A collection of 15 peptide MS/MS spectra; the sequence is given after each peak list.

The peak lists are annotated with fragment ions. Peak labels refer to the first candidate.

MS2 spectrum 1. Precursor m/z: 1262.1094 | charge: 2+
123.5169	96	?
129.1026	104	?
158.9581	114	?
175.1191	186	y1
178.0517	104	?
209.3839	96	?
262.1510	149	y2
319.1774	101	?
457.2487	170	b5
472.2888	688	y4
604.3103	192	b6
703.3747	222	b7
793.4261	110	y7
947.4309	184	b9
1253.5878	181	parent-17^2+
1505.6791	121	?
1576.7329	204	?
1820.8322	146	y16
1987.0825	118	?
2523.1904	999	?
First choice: KEGAAFVEDNEQNALNGTYPLSR, probability 0.90
Molecular formula: C108H167N31O39 | Stretches of unproven order: K1-A5, E8-D9, N10-N16, G17-Y19, P20-L21

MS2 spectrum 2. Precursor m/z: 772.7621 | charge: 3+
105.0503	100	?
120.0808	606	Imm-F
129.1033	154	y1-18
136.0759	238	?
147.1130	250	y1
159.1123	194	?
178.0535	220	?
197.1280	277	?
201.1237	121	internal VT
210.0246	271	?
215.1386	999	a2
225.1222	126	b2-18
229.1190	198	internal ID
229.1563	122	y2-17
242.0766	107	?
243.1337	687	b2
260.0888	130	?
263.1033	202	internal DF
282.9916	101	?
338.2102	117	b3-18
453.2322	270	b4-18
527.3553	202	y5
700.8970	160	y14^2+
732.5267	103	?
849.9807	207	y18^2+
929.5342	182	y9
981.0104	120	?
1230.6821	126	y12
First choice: ELIDFAGGIAVTSLGHAHPALVK, probability 0.90
Molecular formula: C106H170N28O30 | Stretches of unproven order: E1-L2, I3-F5, A6-I9, A10-V11, T12-L14, G15-H18, P19-V22

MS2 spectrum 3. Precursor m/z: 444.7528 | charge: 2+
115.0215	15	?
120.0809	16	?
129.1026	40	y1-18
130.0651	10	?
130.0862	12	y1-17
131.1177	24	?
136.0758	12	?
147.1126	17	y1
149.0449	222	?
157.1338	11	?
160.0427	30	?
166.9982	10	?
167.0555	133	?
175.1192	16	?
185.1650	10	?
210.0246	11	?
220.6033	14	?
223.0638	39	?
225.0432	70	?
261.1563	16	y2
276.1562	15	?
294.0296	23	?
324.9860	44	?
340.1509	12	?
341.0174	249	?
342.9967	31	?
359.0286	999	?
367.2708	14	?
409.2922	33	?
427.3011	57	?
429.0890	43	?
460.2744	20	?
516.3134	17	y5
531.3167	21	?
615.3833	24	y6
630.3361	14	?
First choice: IC(+57.02)VAALNK, probability 0.90
Molecular formula: C38H69N11O11S | Stretches of unproven order: I1-C2, A4-L6

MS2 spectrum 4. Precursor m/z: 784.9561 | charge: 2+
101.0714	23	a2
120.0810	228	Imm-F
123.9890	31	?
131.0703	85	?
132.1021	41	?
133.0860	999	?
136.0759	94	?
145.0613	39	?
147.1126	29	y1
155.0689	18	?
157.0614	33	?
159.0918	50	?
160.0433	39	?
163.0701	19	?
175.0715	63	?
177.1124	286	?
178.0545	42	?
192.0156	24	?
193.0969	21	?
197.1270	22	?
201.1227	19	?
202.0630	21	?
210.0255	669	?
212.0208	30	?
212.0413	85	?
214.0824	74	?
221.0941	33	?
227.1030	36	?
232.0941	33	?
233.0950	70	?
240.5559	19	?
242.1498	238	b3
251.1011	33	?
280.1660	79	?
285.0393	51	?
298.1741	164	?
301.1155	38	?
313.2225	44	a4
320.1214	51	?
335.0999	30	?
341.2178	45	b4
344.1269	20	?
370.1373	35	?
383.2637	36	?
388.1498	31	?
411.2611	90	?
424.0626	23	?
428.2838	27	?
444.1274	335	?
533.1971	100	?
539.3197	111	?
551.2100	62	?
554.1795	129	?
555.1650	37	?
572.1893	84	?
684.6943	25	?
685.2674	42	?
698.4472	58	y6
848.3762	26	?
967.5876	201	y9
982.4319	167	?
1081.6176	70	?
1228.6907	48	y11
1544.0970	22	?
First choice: AGLVFNPATPLEVLK, probability 0.90
Molecular formula: C74H121N17O20 | Stretches of unproven order: A1-L3, F5-N6, P7-T9, P10-L14

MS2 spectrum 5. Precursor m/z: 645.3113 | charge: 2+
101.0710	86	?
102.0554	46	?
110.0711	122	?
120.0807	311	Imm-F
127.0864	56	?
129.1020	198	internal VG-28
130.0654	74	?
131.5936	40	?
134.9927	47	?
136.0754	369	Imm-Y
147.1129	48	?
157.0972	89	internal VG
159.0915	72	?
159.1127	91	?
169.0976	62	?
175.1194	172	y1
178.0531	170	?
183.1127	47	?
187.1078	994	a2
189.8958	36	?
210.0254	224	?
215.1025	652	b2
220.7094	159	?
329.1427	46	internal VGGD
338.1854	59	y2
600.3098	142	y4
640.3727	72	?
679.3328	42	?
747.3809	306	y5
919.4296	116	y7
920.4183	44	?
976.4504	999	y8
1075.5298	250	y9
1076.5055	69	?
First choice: DVVGGDFYVYR, probability 0.99
Molecular formula: C60H84N14O18 | Stretches of unproven order: D1-V2, G5-D6, Y8-V9

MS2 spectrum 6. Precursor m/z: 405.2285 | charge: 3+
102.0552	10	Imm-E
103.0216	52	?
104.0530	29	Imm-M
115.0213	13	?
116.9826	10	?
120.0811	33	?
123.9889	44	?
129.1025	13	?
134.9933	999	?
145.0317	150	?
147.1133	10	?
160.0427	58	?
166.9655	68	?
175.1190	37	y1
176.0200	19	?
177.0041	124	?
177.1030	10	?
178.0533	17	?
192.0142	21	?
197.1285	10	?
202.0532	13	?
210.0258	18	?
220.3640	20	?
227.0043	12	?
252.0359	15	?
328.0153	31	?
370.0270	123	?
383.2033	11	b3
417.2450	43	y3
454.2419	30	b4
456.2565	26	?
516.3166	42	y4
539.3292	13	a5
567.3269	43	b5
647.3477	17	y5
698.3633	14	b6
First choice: RPEALMVLER, probability 0.90
Molecular formula: C52H92N16O15S | Stretches of unproven order: R1-E3, L8-E9

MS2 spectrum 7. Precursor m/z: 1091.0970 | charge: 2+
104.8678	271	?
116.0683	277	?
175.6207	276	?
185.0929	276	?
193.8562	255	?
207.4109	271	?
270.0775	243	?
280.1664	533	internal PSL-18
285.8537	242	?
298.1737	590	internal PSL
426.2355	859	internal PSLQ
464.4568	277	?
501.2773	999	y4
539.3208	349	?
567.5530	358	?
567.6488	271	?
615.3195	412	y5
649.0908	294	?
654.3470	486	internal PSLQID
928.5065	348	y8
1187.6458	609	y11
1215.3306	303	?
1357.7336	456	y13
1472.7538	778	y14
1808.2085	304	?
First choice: AVPSLQIDGLTGTLSLNPTQR, probability 0.90
Molecular formula: C94H161N27O32 | Stretches of unproven order: A1-I7, G9-L10, T11-T13, L14-L16, P18-R21

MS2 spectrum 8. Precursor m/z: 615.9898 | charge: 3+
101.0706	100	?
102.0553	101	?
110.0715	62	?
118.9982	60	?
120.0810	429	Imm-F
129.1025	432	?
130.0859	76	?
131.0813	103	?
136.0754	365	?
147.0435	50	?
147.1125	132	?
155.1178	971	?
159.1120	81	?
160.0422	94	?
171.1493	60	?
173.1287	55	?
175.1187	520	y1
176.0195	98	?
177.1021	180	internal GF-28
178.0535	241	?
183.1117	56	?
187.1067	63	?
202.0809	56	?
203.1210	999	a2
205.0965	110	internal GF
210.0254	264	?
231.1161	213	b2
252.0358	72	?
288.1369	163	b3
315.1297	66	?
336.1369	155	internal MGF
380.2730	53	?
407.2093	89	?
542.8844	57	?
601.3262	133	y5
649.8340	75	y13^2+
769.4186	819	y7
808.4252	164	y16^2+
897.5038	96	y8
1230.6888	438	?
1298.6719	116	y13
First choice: VMGFIGGTADKPAPITDR, probability 0.90
Molecular formula: C81H132N22O25S | Stretches of unproven order: V1-M2, F4-I5, G6-D10, P12-A13, P14-D17

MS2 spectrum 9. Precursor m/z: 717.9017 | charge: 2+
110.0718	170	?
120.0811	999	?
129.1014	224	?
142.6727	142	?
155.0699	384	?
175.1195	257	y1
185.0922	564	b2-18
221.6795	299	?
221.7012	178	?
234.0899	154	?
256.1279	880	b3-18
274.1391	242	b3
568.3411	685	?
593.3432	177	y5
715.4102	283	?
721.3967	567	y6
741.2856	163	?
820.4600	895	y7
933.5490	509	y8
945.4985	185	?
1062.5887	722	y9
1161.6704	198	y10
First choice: TTAVELVQAYLAR, probability 0.99
Molecular formula: C64H107N17O20 | Stretches of unproven order: T1-A3, A9-A12

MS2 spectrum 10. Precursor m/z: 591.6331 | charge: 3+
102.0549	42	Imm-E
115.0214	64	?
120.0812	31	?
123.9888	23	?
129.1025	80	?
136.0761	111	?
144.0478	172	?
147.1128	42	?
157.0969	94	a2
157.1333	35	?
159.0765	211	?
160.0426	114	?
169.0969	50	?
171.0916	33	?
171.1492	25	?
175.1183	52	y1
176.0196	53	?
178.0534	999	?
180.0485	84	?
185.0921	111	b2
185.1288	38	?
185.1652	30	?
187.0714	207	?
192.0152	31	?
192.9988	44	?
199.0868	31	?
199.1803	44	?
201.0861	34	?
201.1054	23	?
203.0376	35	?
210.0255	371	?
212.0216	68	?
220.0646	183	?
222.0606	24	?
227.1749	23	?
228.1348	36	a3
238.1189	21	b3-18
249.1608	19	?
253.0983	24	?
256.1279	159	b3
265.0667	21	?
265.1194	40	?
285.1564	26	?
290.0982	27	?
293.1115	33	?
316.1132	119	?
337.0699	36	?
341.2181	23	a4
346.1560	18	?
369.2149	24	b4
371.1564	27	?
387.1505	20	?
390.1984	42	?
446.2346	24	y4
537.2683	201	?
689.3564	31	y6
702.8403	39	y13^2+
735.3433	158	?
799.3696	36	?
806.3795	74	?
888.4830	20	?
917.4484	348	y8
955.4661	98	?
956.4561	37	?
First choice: SPAIVSDSVPMKDAAER, probability 0.90
Molecular formula: C74H125N21O27S | Stretches of unproven order: S1-P2, V5-V9, P10-M11, K12-D13, A14-E16

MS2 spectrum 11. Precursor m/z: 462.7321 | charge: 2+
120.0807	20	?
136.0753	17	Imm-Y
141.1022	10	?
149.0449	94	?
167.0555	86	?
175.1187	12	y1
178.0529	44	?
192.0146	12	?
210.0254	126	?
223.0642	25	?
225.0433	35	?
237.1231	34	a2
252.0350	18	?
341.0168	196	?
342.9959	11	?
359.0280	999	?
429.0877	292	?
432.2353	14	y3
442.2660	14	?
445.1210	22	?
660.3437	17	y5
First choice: TYLDWAR, probability 0.90
Molecular formula: C43H61N11O12 | Stretches of unproven order: T1-Y2, L3-D4, W5-A6

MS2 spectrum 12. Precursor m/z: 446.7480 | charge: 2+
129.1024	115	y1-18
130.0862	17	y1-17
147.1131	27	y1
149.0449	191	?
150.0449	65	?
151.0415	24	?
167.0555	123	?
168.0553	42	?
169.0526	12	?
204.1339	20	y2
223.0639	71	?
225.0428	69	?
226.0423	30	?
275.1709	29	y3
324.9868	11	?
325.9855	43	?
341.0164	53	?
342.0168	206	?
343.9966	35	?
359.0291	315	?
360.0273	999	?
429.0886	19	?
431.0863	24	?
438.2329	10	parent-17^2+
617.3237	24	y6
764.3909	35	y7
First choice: KFNVEAGK, probability 0.90
Molecular formula: C40H65N11O12 | Stretches of unproven order: N3-E5

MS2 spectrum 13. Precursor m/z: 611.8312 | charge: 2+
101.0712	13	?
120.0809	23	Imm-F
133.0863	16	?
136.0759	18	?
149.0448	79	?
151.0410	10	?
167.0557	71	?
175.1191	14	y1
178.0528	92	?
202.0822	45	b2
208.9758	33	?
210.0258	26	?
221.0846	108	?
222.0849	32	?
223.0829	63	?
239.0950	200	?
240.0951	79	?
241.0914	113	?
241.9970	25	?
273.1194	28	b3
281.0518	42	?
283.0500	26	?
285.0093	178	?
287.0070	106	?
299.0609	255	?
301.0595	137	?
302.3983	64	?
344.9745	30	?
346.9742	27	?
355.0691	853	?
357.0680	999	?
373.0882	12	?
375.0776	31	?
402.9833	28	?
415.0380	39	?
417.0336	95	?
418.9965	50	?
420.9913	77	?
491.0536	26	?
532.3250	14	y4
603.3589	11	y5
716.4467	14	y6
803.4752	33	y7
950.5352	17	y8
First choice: SNAFSLAPLFR, probability 0.90
Molecular formula: C57H87N15O15 | Stretches of unproven order: S1-N2, P8-F10

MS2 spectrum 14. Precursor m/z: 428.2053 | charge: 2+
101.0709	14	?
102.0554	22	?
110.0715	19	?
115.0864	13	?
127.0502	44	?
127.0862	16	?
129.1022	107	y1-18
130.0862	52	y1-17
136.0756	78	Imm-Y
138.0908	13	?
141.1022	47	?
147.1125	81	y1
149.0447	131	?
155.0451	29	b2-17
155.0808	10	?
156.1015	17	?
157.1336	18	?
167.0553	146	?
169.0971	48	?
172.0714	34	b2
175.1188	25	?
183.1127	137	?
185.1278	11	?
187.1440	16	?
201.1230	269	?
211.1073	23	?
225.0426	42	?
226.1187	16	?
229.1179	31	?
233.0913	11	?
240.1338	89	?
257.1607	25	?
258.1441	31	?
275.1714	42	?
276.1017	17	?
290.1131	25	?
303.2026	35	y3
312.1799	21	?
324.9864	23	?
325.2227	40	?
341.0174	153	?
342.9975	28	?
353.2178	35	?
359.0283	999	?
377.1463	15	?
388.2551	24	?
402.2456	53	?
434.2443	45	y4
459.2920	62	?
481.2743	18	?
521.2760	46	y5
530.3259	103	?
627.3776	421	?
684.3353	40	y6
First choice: GNYSMGVK, probability 0.90
Molecular formula: C36H58N10O12S | Stretches of unproven order: G1-N2, G6-V7

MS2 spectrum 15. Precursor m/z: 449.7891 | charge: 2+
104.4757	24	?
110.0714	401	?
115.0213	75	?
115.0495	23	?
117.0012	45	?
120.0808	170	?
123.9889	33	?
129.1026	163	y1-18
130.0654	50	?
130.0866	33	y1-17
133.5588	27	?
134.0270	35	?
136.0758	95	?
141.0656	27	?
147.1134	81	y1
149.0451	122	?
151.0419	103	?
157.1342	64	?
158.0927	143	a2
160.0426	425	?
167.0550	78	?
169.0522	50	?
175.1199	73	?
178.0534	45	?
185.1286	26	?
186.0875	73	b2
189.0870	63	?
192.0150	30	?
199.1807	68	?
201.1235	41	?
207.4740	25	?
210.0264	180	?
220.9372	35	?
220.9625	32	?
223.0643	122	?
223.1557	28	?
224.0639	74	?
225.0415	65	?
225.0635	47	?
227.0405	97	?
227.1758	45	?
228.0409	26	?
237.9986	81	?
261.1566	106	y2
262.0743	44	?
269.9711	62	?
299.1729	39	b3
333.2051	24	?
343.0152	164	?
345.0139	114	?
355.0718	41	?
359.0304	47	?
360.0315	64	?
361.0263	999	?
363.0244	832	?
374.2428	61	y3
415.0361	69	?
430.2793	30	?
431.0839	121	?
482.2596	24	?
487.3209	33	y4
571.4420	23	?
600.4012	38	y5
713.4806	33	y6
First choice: NALILLNK, probability 0.85; something unlisted, probability 0.15
Molecular formula: C41H75N11O11 | Stretches of unproven order: N1-A2

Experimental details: The protease used was trypsin. Instrument for these spectra: Orbitrap Fusion. Charge deconvolution was applied to those fragments whose charge was readable.